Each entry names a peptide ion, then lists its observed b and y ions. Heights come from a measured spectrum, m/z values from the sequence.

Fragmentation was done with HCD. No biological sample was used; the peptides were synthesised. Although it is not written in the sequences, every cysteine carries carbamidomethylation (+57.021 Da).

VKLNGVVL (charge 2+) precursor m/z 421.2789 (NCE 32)
132.102:1.00[y1] 228.171:0.14[b2] 231.170:0.46[y2] 341.255:0.08[b3]
455.298:0.07[b4] 512.319:0.49[b5] 611.388:0.69[b6] 710.456:0.17[b7]
742.482:0.04[y7]

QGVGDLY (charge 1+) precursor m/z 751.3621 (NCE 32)
182.081:0.21[y1] 186.087:0.67[b2] 285.156:1.00[b3] 295.165:0.48[y2]
342.177:0.30[b4] 457.204:0.39[b5] 570.288:0.33[b6]

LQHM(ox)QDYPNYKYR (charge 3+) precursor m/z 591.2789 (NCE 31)
175.119:0.10[y1] 242.150:0.16[b2] 315.174:0.04[y4 2+] 327.655:0.01[b5 2+]
338.182:0.13[y2] 372.195:0.06[y5 2+] 379.209:0.18[b3] 385.169:0.29[b6 2+]
420.722:0.88[y6 2+] 466.277:0.26[y3] 466.700:0.01[b7 2+] 502.253:0.57[y7 2+]
526.244:0.10[b4] 572.248:0.01[b9 2+] 623.796:0.07[y9 2+] 629.341:0.35[y4]
654.303:0.05[b5] 697.314:0.13[y10 2+] 743.383:0.44[y5] 765.843:0.41[y11 2+]
769.330:0.37[b6] 840.436:1.00[y6] 932.393:0.19[b7] 1003.500:0.16[y7]
1118.526:0.07[y8] 1246.585:0.04[y9]